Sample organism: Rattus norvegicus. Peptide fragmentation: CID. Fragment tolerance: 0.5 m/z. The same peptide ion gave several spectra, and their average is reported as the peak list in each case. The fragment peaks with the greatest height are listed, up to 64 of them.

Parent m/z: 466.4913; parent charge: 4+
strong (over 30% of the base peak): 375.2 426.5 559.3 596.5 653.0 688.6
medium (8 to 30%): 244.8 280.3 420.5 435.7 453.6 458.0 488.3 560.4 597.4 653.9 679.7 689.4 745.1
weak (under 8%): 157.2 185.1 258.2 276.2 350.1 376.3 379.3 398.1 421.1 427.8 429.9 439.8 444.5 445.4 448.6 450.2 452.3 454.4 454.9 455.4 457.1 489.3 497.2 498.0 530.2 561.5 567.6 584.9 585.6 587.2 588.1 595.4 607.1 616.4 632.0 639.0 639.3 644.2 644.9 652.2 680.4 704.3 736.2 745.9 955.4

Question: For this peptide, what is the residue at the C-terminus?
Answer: K, lysine.

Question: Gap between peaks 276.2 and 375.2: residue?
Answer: Subtraction gives 99.0, which matches the residue mass of valine (V) (99.1).

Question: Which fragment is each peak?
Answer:
- y2, 276.2
- y3, 375.2
- y4, 488.3
- y4^2, 244.8
- y5, 559.3
- y5^2, 280.3
- b4, 607.1
- b9^2, 596.5
- b10^2, 653.0
- b10^3, 435.7
- b11^2, 688.6
- b12^2, 745.1
- y2-18, 258.2
- a3, 450.2
- b11-18^2 or b11-17^2, 679.7
- y3 isotope, 376.3
- y4 isotope, 489.3
- y5 isotope, 560.4

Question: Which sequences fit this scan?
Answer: YWKEEHFNGIALVEK (prob. 0.99)